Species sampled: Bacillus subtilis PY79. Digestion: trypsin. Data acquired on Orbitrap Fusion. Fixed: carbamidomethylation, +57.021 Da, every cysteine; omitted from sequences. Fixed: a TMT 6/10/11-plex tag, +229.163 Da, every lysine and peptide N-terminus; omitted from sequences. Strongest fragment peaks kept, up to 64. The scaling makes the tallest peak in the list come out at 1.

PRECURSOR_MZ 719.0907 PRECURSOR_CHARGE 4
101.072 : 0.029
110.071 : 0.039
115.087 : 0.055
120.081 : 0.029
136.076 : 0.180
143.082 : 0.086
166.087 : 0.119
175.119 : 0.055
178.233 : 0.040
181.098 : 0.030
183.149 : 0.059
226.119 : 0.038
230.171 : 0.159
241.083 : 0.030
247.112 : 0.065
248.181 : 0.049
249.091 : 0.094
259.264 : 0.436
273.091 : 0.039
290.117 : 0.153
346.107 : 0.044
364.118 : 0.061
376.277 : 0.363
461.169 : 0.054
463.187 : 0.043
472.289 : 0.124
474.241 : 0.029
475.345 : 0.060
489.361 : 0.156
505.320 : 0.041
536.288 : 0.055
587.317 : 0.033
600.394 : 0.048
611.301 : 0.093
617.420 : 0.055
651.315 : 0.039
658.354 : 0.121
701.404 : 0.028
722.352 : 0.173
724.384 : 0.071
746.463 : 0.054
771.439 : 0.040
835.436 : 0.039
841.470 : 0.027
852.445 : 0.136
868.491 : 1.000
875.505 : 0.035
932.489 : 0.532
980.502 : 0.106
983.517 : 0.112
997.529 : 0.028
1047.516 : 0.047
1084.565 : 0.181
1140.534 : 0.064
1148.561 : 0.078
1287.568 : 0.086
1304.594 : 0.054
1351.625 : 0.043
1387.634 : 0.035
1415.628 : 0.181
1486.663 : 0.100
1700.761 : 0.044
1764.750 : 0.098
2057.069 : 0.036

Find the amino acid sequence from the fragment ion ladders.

Precursor neutral mass is 2872.334 Da (m/z 719.0907, charge state 4+).

y series, C-terminal residue first, counted from water plus a proton (19.018):
y1 376.277: +357.259 = K(+229.16)
y2 489.361: +113.084 = L/I
y3 617.420: +128.059 = Q
y4 746.463: +129.043 = E
y5 875.505: +129.042 = E
What is left from the last y ion to MH+: 1997.84 = a gap, left open

Starting from a proton (1.007), the b series reads from the N-terminus:
b2 474.241: +473.234 = a gap (could be D + E, or M(+15.99) + P, after taking off the terminal +229.16, in either order)
b3 611.301: +137.060 = H
b4 724.384: +113.083 = L/I
b5 852.445: +128.061 = Q
b6 980.502: +128.057 = Q
b7 1140.534: +160.032 = C(+57.02)
b8 1287.568: +147.034 = M(+15.99)
b9 1415.628: +128.060 = Q
b10 1486.663: +71.035 = A
b12 1764.750: +278.087 = a gap (could be D + Y, or M + M(+15.99), in either order)

From b 1764.750, y 875.505 and the neutral mass: 234.09 = a gap (could be A + Y, or F + S, or H + P, in either order)

What the steps support is <473.234>HLQQCM(ox)QA<278.087><234.09>EEQLK; they leave the rest open. Leu and Ile weigh the same, so both are written L.

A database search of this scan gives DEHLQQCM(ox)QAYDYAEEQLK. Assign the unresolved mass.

(tmt)-DE accounts for the 473.234 gap (calc. 473.232).
YD accounts for the 278.087 gap (calc. 278.090).
YA accounts for the 234.09 gap (calc. 234.100).
Its calculated mass is 2872.341 Da, and the precursor gives 2872.334.

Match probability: 99%
Ion assignments: 101.072: Q immonium; 110.071: H immonium; 136.076: Y immonium; 230.171: intact tag; 376.277: y(1); 474.241: b(2); 489.361: y(2); 600.394: y(3)-NH3; 611.301: b(3); 617.420: y(3); 724.384: b(4); 746.463: y(4); 852.445: b(5); 875.505: y(5); 980.502: b(6); 1140.534: b(7); 1287.568: b(8); 1351.625: b(9)-CH4SO; 1387.634: a(9); 1415.628: b(9); 1486.663: b(10); 1700.761: b(12)-CH4SO; 1764.750: b(12)